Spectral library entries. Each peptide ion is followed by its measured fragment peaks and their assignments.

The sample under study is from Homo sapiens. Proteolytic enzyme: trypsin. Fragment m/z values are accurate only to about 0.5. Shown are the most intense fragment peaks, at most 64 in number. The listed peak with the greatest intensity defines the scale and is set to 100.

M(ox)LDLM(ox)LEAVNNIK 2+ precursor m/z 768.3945
261.06; 15 [b2]
351.13; 16
376.21; 29 [b3]
427.73; 15
433.28; 13
436.52; 15
462.32; 14
463.26; 18
466.86; 10
488.38; 93 [y4]
489.30; 35
490.31; 9
527.33; 13
544.43; 11
549.35; 15
580.69; 13
587.56; 45 [y5]
606.37; 20
608.27; 18 [a5]
636.54; 25
645.39; 46
651.72; 45
658.45; 54 [y6]
704.47; 34
721.65; 26
728.20; 28
736.74; 100
737.48; 29
749.48; 40 [b6]
750.41; 95
751.39; 51
787.49; 83 [y7]
831.02; 13
858.92; 10
878.48; 30 [b7]
879.67; 11 [b7+i]
885.46; 31
892.84; 13
900.62; 67 [y8]
901.59; 29 [y8+i]
934.59; 13
949.47; 33 [b8]
950.51; 15 [b8+i]
958.85; 15
981.10; 16
984.65; 37
1000.61; 14
1029.65; 15
1047.63; 66 [y9]
1048.54; 76 [b9]
1049.55; 30 [b9+i]
1056.14; 22
1071.76; 15
1096.83; 10
1099.55; 10
1103.76; 14
1110.31; 11
1160.55; 54 [y10]
1161.63; 27 [y10+i]
1275.69; 38 [y11]
1276.65; 20
1277.63; 14
1326.85; 9
1389.75; 26 [b12]
Reliability: 99%

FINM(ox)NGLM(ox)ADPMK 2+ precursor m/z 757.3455
261.15; 7
262.01; 4
356.96; 4
375.19; 64 [y3 or b3]
376.15; 15
403.24; 4
428.29; 5
450.86; 4
458.31; 4
490.22; 16 [y4]
491.37; 4 [y4+i]
511.31; 4
522.30; 6 [b4]
537.99; 4
555.41; 6
561.31; 17 [y5]
562.26; 6 [y5+i]
595.59; 18
619.02; 40
627.20; 88 [y11^2]
627.82; 49
636.49; 9
693.37; 38 [b6]
708.37; 33 [y6]
716.69; 34
725.49; 87
730.26; 18
739.33; 41
740.43; 34
748.05; 21
821.40; 11 [y7]
822.49; 5 [y7+i]
841.35; 8
862.47; 6
876.60; 8
878.40; 24 [y8]
879.48; 24
898.48; 6
935.39; 8 [b8-H2O]
936.35; 7
953.57; 9 [b8]
954.45; 6 [b8+i]
957.40; 7
992.43; 37 [y9]
1006.01; 7
1022.78; 6
1024.50; 9 [b9]
1025.48; 6 [b9+i]
1104.49; 4
1121.40; 4
1122.43; 20 [b10-NH3 or y10-NH3]
1123.49; 11
1139.47; 100 [y10]
1140.49; 31 [y10+i]
1236.49; 17 [b11]
1237.50; 6 [b11+i]
1253.69; 28 [y11]
1254.58; 18 [y11+i]
1321.64; 3
1350.50; 4 [b12-NH3]
1367.71; 9 [b12]
1368.58; 14
1377.74; 5
1378.52; 6
Reliability: 99%

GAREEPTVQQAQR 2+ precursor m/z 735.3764
223.10; 3
268.02; 6
269.06; 4
285.25; 8
303.14; 3 [y2]
340.17; 3
374.23; 3 [y3]
386.30; 5 [a4]
397.25; 3 [b4-NH3]
398.18; 7
414.25; 8 [b4]
484.97; 4
502.31; 6 [y4]
515.23; 10 [a5]
516.17; 7
543.27; 47 [b5]
544.45; 14 [b5+i]
545.32; 3
549.09; 3
585.33; 4
613.39; 6 [y5-NH3]
630.41; 9 [y5]
640.43; 8 [b6]
662.99; 10
671.56; 12 [y11^2]
695.62; 11
713.78; 15
717.72; 48
718.52; 33
726.60; 38 [p-H2O^2]
727.36; 17
796.50; 4
812.59; 4
823.71; 5
830.48; 5 [y7]
840.46; 15 [b8]
841.49; 6 [b8+i]
878.45; 8
910.59; 8 [y8-NH3]
911.62; 4 [y8-NH3+i]
927.57; 100 [y8]
928.58; 42 [y8+i]
929.65; 12
968.51; 10 [b9]
969.60; 3 [b9+i]
1039.61; 3 [y9-NH3]
1056.63; 10 [y9]
1057.72; 6 [y9+i]
1058.61; 3
1069.45; 3
1096.74; 5 [b10]
1097.55; 4 [b10+i]
1139.52; 4
1140.74; 3
1167.65; 13 [b11]
1168.84; 3 [b11+i]
1185.58; 12 [y10]
1186.61; 11 [y10+i]
1267.59; 3
1268.67; 3
1295.67; 13 [b12]
1296.70; 9 [b12+i]
1297.53; 6
1314.70; 4
Reliability: 99%

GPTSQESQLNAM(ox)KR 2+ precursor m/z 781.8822
278.28; 1
303.25; 1
327.92; 1
362.96; 1
386.28; 2
403.03; 1
410.09; 2
418.02; 1
437.24; 2
450.18; 2
482.59; 1
501.56; 1
521.29; 2 [y4]
571.33; 3
572.49; 3
579.31; 3
582.33; 3 [b6-H2O]
596.24; 4
606.40; 3
622.45; 4
635.27; 8 [y5]
654.54; 9 [y11^2]
655.50; 2
719.35; 23
741.42; 12
748.45; 5 [y6]
750.05; 100
751.00; 22
764.28; 19
765.37; 14
773.05; 14 [p-H2O^2]
812.43; 2
815.65; 1
859.35; 2
876.45; 3 [y7]
894.39; 1
899.76; 3
900.68; 3
911.37; 1
928.61; 2 [b9]
946.55; 1
963.48; 10 [y8]
964.65; 7 [y8+i]
965.55; 1
981.73; 1
1007.62; 1
1028.59; 1
1029.64; 3
1092.59; 4 [y9]
1093.54; 2 [y9+i]
1097.38; 1
1220.69; 1
1325.76; 2
1388.62; 1 [b13]
1390.73; 1
Reliability: 99%

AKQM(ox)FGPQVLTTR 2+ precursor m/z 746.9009
255.38; 1
276.26; 1
328.23; 2 [b3]
377.28; 9 [y3]
407.88; 2
411.29; 3
463.06; 3
475.35; 1
487.30; 1
490.36; 12 [y4]
491.38; 2 [y4+i]
510.28; 2
541.64; 1
558.46; 3
579.47; 2
589.46; 7 [y5]
606.46; 5
615.28; 2
618.39; 2
622.19; 4
638.56; 33 [y11-H2O^2]
639.48; 7
647.60; 8 [y11^2]
704.59; 12
711.66; 7 [y12^2]
715.16; 100
716.03; 15
719.43; 11
728.50; 9
729.67; 7
737.76; 8
787.37; 4
814.53; 16 [y7]
815.58; 8 [y7+i]
871.53; 34 [y8]
872.61; 13 [y8+i]
873.60; 3
900.52; 1
904.45; 2 [b8]
939.65; 2
940.77; 1
1003.55; 4 [b9]
1005.55; 1
1018.61; 19 [y9]
1019.62; 10 [y9+i]
1020.55; 2
1036.62; 1
1052.57; 2
1101.67; 8
1102.66; 4
1116.54; 5 [b10]
1117.71; 4
1165.61; 11 [y10]
1166.57; 5 [y10+i]
1167.72; 1
1217.82; 2 [b11]
1229.71; 3
1230.78; 2
1254.71; 1
1276.66; 5 [y11-NH3]
1277.61; 2 [y11-NH3+i]
1293.65; 4 [y11]
1294.63; 3 [y11+i]
1318.69; 1 [b12]
Reliability: 99%